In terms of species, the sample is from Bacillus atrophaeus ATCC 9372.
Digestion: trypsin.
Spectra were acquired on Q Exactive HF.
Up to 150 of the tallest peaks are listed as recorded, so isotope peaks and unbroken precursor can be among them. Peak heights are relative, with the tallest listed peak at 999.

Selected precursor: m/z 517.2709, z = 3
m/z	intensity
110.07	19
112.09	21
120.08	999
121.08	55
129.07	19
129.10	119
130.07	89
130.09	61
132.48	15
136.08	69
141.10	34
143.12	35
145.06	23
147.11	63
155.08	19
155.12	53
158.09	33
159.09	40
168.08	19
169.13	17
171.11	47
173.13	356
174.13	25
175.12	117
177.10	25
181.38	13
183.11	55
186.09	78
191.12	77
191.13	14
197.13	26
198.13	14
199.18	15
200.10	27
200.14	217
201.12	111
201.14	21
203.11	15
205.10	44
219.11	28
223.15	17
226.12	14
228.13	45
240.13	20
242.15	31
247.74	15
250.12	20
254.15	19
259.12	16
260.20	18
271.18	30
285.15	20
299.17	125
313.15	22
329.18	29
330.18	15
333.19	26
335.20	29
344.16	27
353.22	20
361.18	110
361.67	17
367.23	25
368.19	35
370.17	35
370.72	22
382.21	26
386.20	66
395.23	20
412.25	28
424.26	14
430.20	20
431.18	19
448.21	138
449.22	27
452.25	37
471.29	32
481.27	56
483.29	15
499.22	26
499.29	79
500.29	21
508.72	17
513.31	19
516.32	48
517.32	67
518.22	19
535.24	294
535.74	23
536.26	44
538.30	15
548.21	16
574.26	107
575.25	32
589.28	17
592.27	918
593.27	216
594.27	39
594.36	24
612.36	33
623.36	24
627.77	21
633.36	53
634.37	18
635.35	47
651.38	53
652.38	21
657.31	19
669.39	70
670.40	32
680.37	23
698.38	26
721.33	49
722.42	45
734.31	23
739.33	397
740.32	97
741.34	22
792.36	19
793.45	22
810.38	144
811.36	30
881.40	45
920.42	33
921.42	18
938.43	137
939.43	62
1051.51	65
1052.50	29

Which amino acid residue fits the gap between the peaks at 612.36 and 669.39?
The gap amounts to 57.03; the matching residue is glycine (G) at residue mass 57.02.

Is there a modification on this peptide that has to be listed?
No, there is none to report.

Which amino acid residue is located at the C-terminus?
Arginine, i.e. R.

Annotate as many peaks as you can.
175.12 → y1
361.18 → y3
448.21 → y4
535.24 → y5
592.27 → y6
739.33 → y7
370.17 → y7++
810.38 → y8
881.40 → y9
938.43 → y10
1051.51 → y11
201.12 → b2
329.18 → b3
386.20 → b4
499.29 → b5
612.36 → b6
669.39 → b7
158.09 → y1-NH3
344.16 → y3-NH3
430.20 → y4-H2O
431.18 → y4-NH3
259.12 → y5-H2O++
574.26 → y6-H2O
575.25 → y6-NH3
721.33 → y7-H2O
792.36 → y8-H2O
920.42 → y10-H2O
183.11 → b2-H2O
368.19 → b4-H2O
481.27 → b5-H2O
594.36 → b6-H2O
651.38 → b7-H2O
722.42 → b8-H2O
793.45 → b9-H2O
173.13 → a2
471.29 → a5
129.07 → internal GA
143.12 → internal GI-CO
145.06 → internal GS
171.11 → internal GI
177.10 → internal FG-CO
186.09 → internal QG
191.12 → internal AF-CO
200.10 → internal GAA
200.14 → internal VQ-CO
205.10 → internal FG
219.11 → internal AF
228.13 → internal VQ
242.15 → internal IGA
285.15 → internal VQG
299.17 → internal QGI
412.25 → internal QGII
112.09 → imm. R-NH3
120.08 → imm. F
121.08 → imm. F isotope
174.13 → a2 isotope
201.14 → internal VQ-CO isotope
449.22 → y4 isotope
500.29 → b5 isotope
593.27 → y6 isotope
594.27 → y6 2nd isotope
670.40 → b7 isotope
921.42 → y10-H2O isotope
939.43 → y10 isotope

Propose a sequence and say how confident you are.
TVQGIIGAAFGSSGER, 0.99

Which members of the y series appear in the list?
y1, y3, y4, y5, y6, y7, y8, y9, y10 and y11.

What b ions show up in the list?
b2, b3, b4, b5, b6 and b7.